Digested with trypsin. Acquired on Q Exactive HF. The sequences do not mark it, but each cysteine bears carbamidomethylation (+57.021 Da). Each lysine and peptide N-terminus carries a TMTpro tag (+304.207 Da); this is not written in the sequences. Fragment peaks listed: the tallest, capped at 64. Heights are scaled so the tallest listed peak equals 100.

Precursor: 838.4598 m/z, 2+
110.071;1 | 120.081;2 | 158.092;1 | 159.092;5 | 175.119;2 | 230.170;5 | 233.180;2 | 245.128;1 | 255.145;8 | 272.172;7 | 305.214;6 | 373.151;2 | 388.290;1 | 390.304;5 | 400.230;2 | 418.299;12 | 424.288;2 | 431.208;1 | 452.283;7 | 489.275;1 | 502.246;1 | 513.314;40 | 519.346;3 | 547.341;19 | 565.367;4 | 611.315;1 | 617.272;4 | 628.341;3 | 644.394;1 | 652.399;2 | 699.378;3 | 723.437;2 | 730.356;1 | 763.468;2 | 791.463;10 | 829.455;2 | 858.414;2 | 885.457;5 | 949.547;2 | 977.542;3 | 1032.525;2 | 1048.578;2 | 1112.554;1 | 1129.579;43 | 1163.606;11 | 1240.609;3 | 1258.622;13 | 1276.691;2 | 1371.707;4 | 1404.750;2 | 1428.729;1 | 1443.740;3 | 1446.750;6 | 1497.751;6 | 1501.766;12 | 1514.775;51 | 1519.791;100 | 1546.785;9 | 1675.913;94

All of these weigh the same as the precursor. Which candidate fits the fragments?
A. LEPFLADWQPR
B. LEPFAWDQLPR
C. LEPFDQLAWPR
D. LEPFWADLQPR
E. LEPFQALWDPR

Option D, LEPFWADLQPR. Matched b and y fragment ions: 13 for A, 15 for B, 11 for C, 19 for D and 11 for E.

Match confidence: firm
Annotated peaks: Imm-F at 120.081; y1-NH3 at 158.092; Imm-W at 159.092; y1 at 175.119; y2-NH3 at 255.145; y2 at 272.172; whole tag at 305.214; int WAD at 373.151; a1 at 390.304; y3 at 400.230; b1 at 418.299; int PFW at 431.208; int PFWA at 502.246; y4 at 513.314; a2 at 519.346; b2 at 547.341; y5-NH3 at 611.315; int PFWAD at 617.272; y5 at 628.341; b3 at 644.394; y6 at 699.378; int PFWADL at 730.356; a4 at 763.468; b4 at 791.463; precursor-H2O(2+) at 829.455; y7 at 885.457; a5 at 949.547; b5 at 977.542; y8 at 1032.525; b6 at 1048.578; y9-NH3 at 1112.554; y9 at 1129.579; b7 at 1163.606; y10-H2O at 1240.609; y10 at 1258.622; b8 at 1276.691; b9 at 1404.750; precursor at 1675.913